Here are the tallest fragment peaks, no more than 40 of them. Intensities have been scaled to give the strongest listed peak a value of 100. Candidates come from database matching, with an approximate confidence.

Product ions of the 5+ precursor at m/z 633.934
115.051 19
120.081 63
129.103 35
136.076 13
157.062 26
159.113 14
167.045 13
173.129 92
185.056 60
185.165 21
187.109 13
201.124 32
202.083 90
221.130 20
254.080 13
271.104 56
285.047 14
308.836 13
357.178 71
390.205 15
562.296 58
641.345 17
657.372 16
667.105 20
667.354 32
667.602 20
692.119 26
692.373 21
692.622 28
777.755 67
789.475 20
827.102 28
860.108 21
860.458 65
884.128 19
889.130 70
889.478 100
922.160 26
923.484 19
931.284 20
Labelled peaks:
  562.296 y5
  789.475 y7
  860.108 y22(3+)
  889.130 y23(3+)
  922.160 y24(3+)
  202.083 b2
  129.103 y1-H2O
  185.056 b2-NH3
  271.104 b3-H2O
  120.081 imm(F)
  136.076 imm(Y)
Matches:
1. SNSLVSTFTMEKRGFYESLAKVKPGNFK (60%)
Precursor neutral mass: 3164.634 Da

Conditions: The sample originates from Homo sapiens. Proteins were cut into peptides with trypsin. The fragmentation method was HCD.